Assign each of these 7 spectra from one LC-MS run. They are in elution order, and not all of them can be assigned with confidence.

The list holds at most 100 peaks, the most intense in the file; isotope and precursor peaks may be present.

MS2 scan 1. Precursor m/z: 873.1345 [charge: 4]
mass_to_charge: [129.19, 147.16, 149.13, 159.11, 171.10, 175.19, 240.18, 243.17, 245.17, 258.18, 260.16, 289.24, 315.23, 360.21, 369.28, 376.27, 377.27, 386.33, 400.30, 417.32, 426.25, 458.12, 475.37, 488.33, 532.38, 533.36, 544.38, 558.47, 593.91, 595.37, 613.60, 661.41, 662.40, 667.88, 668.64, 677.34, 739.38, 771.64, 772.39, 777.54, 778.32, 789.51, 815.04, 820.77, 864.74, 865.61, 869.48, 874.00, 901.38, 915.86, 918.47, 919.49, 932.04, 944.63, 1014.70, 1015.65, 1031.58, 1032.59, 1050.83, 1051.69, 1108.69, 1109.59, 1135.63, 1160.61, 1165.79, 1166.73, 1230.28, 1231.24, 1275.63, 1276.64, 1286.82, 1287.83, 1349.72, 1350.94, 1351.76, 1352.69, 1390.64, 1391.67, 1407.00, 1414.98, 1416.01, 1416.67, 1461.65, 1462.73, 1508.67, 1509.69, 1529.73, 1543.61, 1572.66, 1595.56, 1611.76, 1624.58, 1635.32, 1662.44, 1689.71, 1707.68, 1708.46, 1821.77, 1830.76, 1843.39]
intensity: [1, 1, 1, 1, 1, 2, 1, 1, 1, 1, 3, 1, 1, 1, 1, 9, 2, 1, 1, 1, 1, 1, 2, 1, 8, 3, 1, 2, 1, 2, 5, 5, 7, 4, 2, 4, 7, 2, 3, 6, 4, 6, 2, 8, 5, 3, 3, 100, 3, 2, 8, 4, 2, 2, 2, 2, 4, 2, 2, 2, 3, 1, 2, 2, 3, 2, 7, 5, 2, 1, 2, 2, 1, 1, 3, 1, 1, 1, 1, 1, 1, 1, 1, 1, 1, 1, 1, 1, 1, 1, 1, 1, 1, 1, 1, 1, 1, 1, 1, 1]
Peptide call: MQLD[Dehydrated]QHQPHVASIGCANP[Oxidation]CADDELEQEGVSNR - very low, 10%; MQLD[Dehydrated]QH[Oxidation]QPHVASIGCANPCADDELEQEGVSNR - very low, 10%; MQLD[Dehydrated]QHQPH[Oxidation]VASIGCANPCADDELEQEGVSNR - very low, 10%; none of these - medium, 70%
The fragments leave the site open.
Fragment ions, assuming the first:
ion	m/z
y1+	175.19
b2-NH3+	243.17
b2+	260.16
y2+	289.24
y3+	376.27
y3+ M+1	377.27
y4+	475.37
y5+	532.38
y5+ M+1	533.36
y6+	661.41
b19+++	677.34
b21+++	739.38
y7-NH3+	772.39
b22+++	777.54
y7+	789.51
b23+++	820.77
b25+++	901.38
y8+	918.47
y8+ M+1	919.49
y17++	932.04
y9+	1031.58
y9+ M+1	1032.59
b20++	1050.83
y10+	1160.61
b22++	1165.79
b23++	1230.28
y11+	1275.63
y11+ M+1	1276.64
b24++	1286.82
b25++	1350.94
y12+	1390.64
y12+ M+1	1391.67
b26++	1414.98

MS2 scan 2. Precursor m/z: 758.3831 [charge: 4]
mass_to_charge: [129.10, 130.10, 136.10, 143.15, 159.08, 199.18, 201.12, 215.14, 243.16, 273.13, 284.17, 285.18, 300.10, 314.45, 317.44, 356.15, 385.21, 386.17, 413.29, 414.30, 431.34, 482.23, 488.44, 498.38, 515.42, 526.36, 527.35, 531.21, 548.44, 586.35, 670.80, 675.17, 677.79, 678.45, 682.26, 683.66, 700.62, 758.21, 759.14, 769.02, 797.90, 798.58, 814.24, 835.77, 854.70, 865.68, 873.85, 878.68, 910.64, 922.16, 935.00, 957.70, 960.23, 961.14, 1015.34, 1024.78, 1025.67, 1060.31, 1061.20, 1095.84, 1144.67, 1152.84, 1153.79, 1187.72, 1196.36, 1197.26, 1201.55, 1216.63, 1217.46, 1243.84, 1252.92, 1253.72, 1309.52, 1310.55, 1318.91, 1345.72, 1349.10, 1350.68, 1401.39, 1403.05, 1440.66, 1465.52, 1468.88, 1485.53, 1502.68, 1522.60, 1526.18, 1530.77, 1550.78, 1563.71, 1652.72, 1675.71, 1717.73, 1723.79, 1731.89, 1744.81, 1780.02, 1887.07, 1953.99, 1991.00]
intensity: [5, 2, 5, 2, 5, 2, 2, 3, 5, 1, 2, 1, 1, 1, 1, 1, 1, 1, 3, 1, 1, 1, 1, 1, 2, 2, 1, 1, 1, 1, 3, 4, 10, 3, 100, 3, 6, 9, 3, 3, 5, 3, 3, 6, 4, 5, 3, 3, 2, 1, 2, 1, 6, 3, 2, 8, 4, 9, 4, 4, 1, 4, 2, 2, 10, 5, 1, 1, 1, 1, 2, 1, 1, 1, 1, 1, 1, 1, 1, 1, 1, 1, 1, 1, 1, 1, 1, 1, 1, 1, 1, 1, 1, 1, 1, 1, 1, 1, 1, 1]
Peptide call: LTTLRPGGAQDPEHKMVSQ[Deamidated]ASDIQGAGHK - very low, 10%; LTTLRPGGAQDPEHKMVSQASDIQ[Deamidated]GAGHK - very low, 10%; LTTLRPGGAQ[Deamidated]DPEHKMVSQASDIQGAGHK - very low, 5%; none of these - medium, 75%
The fragments leave the site open.
Fragment ions, assuming the first:
ion	m/z
y1-H2O+	129.10
b2+	215.14
y2+	284.17
y8++	413.29
b19-NH3+++ or b19-H2O+++	677.79
b6+	682.26
b19+++	683.66
b25+++	873.85
b18++	960.23
b19++	1024.78
b20++	1060.31

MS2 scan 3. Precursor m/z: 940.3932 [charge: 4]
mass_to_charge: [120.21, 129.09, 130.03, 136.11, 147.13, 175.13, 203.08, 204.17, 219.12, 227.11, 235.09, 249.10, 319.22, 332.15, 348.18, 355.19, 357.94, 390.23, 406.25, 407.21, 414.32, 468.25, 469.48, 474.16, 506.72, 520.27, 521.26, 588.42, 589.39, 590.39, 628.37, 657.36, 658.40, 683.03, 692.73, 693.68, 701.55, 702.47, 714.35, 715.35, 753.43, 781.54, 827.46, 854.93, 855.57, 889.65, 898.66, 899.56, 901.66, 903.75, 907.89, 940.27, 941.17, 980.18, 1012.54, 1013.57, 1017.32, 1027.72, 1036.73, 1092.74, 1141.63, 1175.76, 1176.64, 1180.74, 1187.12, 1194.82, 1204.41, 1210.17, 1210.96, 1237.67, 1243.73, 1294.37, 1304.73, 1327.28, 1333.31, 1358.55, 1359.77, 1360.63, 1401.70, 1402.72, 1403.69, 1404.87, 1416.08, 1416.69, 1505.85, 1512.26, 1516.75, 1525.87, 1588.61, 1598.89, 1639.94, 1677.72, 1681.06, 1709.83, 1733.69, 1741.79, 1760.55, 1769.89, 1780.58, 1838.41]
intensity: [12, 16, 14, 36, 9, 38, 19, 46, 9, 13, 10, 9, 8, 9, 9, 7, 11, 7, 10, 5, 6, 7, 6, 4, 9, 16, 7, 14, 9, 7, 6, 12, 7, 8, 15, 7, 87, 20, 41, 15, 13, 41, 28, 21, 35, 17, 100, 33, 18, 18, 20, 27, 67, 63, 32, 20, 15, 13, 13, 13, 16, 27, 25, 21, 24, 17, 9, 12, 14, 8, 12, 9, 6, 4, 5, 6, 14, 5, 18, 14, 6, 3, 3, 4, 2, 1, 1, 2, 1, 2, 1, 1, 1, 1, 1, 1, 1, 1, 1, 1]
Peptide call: MACGAEFS[Dehydrated]M[Oxidation]LMDCKGNLYSFGCPEYGQLGHNSDGK - low, 40%; MACGAE[Dehydrated]FSM[Oxidation]LMDCKGNLYSFGCPEYGQLGHNSDGK - very low, 30%; MACGAEFS[Dehydrated]MLM[Oxidation]DCKGNLYSFGCPEYGQLGHNSDGK - very low, 10%; none of these - very low, 20%
The fragments leave the site open.
Fragment ions, assuming the first:
ion	m/z
imm. F	120.21
y1-H2O+	129.09
imm. Y	136.11
y1+	147.13
a2+	175.13
b2+	203.08
y2+	204.17
y3+	319.22
y7++	357.94
b8++	390.23
y4+	406.25
y8++	414.32
y10++	506.72
y5+	520.27
y5+ M+1	521.26
y11++	588.42
y6+	657.36
y13++	701.55
y7+	714.35
y7+ M+1	715.35
y15++	781.54
y8+	827.46
y16++	854.93
y17-H2O++	889.65
y17++	898.66
y18++	980.18
y10+	1012.54
y10+ M+1	1013.57
y19-H2O++	1027.72
y19++	1036.73
y34+++	1210.17
y23++	1237.67
y12+	1304.73
y13+	1401.70
y29++	1598.89

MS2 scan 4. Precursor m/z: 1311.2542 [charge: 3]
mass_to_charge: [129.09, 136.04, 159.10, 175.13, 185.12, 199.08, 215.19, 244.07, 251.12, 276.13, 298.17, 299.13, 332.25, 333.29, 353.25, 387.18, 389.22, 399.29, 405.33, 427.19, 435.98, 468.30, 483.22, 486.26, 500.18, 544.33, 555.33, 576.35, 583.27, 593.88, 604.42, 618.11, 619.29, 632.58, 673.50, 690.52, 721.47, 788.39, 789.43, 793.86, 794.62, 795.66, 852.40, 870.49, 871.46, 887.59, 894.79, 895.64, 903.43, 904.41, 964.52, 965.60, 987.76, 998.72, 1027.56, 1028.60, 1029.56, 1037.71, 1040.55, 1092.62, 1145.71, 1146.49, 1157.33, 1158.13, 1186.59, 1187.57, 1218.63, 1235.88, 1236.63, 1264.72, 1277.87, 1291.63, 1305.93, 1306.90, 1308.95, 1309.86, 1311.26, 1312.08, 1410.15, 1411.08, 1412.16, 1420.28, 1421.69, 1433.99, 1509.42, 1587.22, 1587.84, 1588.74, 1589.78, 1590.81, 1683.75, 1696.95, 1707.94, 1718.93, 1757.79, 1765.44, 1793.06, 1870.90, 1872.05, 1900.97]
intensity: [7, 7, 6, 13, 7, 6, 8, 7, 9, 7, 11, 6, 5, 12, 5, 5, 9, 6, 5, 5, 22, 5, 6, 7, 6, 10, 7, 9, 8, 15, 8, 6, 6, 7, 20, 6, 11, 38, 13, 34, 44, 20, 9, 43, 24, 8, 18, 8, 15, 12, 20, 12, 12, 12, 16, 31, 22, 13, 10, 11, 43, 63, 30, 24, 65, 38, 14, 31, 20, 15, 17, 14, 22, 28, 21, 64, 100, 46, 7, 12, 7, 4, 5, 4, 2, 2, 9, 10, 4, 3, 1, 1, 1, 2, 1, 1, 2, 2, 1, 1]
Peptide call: HLATGHYLAAEVDPDFEEECLEFQPSVDPDQDASR picked at isotope +1 - fairly high, 85%; none of these - very low, 15%
Fragment ions:
ion	m/z
imm. Y	136.04
y1+	175.13
b2+	251.12
y3+	333.29
b4-H2O+	405.33
b9++	483.22
y5+	576.35
b11++	583.27
y11++	593.88
b12++	632.58
y7+	788.39
y7+ M+1	789.43
y15++	852.40
y8+	903.43
b9+	964.52
b9+ M+1	965.60
b18++	998.72
y11+	1186.59
y11+ M+1	1187.57
b22++	1235.88
b23++	1308.95
b25++	1421.69

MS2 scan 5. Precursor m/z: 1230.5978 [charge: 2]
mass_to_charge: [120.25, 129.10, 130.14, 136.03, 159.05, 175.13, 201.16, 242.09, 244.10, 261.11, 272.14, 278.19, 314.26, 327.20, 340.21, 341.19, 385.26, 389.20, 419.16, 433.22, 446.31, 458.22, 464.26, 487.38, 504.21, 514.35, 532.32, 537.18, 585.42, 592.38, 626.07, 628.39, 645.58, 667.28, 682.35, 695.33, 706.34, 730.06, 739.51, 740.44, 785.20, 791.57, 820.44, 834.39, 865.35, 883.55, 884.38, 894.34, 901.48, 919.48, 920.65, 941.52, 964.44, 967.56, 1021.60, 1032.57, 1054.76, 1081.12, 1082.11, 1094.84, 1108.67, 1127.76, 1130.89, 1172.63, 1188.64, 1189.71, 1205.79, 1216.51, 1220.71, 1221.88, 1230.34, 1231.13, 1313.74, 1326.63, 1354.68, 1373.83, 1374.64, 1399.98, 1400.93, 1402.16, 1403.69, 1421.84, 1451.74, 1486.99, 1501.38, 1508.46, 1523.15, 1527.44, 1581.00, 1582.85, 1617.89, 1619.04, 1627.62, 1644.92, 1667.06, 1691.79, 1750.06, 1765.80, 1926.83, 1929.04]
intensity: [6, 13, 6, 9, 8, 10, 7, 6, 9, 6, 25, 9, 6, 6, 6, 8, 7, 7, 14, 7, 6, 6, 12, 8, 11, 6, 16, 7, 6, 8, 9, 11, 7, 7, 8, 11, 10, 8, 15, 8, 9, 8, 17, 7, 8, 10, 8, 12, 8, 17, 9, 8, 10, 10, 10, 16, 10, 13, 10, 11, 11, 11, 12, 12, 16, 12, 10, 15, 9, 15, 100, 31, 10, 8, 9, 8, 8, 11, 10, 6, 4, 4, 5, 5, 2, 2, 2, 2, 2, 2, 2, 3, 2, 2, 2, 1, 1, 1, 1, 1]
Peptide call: DGVFLYFEDNAGVIVNNKGEMK picked at isotope +1 - medium, 70%; DGVFLYFEDN[Deamidated]AGVIVNNKGEMK - very low, 15%; none of these - very low, 15%
The extra dalton could be deamidation or an isotope peak.
Fragment ions, assuming the first:
ion	m/z
imm. F	120.25
y1-H2O+	129.10
imm. Y	136.03
a3+	244.10
y2-NH3+	261.11
b3+	272.14
y2+	278.19
y3-H2O+	389.20
b4+	419.16
y4-H2O+	446.31
y4+	464.26
b5-H2O+	514.35
b5+	532.32
y5+	592.38
a6+	667.28
b6+	695.33
y6+	706.34
y7+	820.44
y8+	919.48
y8+ M+1	920.65
y17++	964.44
y9+	1032.57
y19++	1094.84
y21++	1172.63
y11+	1188.64
y11+ M+1	1189.71
y13+	1373.83
y13+ M+1	1374.64
y15+	1617.89

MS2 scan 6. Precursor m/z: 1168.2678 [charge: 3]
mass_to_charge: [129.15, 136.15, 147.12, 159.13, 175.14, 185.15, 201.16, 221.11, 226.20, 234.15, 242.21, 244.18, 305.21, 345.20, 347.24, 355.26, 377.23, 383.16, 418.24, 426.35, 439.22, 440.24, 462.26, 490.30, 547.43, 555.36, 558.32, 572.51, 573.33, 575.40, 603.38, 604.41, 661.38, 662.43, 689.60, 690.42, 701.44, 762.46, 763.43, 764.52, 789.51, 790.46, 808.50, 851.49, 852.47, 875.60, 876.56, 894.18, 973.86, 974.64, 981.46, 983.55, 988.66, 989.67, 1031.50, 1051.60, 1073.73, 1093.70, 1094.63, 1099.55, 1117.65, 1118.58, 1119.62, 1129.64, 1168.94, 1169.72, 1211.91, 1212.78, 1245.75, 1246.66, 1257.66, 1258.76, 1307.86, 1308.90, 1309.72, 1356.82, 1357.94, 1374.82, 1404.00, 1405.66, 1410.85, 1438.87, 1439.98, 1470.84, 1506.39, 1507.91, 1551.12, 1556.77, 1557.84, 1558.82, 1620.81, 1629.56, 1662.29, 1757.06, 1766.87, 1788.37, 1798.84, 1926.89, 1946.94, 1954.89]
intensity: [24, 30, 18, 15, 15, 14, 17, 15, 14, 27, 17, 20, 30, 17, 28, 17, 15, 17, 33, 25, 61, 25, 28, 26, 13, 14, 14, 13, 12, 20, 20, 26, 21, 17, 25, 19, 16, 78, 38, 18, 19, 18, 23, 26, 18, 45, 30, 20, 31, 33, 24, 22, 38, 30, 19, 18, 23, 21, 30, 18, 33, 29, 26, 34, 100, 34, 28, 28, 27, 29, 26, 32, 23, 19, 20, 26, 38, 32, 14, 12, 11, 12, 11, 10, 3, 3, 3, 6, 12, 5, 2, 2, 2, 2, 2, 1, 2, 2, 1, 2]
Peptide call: GYVGLIWPHSGEIFPTSSSLQQELITN[Deamidated]ELASK - very low, 35%; GYVGLIWPHSGEIFPTSSSLQ[Deamidated]QELITNELASK - very low, 30%; GYVGLIWPHSGEIFPTSSSLQQ[Deamidated]ELITNELASK - very low, 30%
The fragments leave the site open.
Fragment ions, assuming the first:
ion	m/z
y1-H2O+	129.15
imm. Y	136.15
y1+	147.12
imm. W	159.13
b2+	221.11
y2+	234.15
y3+	305.21
b4+	377.23
y4+	418.24
b5+	490.30
y5+	547.43
a6+ or b11-H2O++	575.40
b6+	603.38
b7+	789.51
y18++	973.86
y11+	1246.66
b23++	1257.66
y25++	1357.94
y12+	1374.82
y13-NH3+	1470.84
y14-NH3+	1557.84
y14-NH3+ M+1	1558.82
y18+	1946.94

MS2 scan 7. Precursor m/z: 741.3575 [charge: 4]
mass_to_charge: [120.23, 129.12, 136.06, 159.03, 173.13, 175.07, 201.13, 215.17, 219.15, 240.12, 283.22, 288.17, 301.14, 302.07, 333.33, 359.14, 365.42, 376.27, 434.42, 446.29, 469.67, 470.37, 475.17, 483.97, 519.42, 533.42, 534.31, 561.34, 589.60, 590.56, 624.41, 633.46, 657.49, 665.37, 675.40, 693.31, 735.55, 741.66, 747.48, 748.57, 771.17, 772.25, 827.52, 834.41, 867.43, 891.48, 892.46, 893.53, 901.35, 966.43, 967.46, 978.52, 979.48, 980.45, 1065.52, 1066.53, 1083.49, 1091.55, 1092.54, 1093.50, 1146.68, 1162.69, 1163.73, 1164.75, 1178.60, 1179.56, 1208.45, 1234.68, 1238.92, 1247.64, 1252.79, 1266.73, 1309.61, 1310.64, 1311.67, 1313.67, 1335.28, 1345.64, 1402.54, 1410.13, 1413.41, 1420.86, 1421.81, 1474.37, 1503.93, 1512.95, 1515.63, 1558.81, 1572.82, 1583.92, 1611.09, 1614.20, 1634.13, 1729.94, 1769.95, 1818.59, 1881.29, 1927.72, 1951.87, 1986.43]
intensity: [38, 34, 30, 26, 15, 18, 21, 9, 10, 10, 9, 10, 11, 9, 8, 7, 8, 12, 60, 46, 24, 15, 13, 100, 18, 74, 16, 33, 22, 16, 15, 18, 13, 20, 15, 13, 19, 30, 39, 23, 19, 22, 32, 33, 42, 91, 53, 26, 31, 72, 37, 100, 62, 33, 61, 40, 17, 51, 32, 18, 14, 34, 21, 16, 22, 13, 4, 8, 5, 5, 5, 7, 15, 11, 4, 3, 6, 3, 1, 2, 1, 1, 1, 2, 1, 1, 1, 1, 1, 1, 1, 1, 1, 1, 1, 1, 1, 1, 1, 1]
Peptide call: GHSHFVSDVVISSDGQFALSGSWDGTLR picked at isotope +1 - low, 60%; GHSHFVSDVVISSDGQ[Deamidated]FALSGSWDGTLR - very low, 25%; none of these - very low, 15%
The extra dalton could be deamidation or an isotope peak.
Fragment ions, assuming the first:
ion	m/z
imm. F	120.23
imm. W	159.03
y1+	175.07
b4-H2O++	201.13
y2+	288.17
b6++	333.33
y6-H2O++	365.42
b8++	434.42
y4+	446.29
b9++	483.97
b10++	533.42
y5+	561.34
b18+++ or b12-H2O++	624.41
b12++	633.46
b6+	665.37
y6+	747.48
y6+ M+1	748.57
y7+	834.41
b8+	867.43
y8+	891.48
b9+	966.43
b9+ M+1	967.46
y9+	978.52
y9+ M+1	979.48
b10+	1065.52
b10+ M+1	1066.53
y10+	1091.55
y10+ M+1	1092.54
y11+	1162.69
y11+ M+1	1163.73
b11+	1178.60
b11+ M+1	1179.56
b12-H2O+	1247.64
y12+	1309.61
y12+ M+1	1310.64

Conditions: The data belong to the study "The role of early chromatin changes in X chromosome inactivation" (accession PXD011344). Material from Mus musculus was analysed. Sample details: strain: TX1072 female embryonic stem cell line or derived clone; material: embryonic stem cell nuclear extract; extract: anti-FLAG immunoprecipitation, on-bead digest. Enzyme: trypsin. The measurements used Orbitrap Fusion as the mass spectrometer and HCD for fragmentation. Fragments were measured at unit resolution, so match them within 0.5 m/z.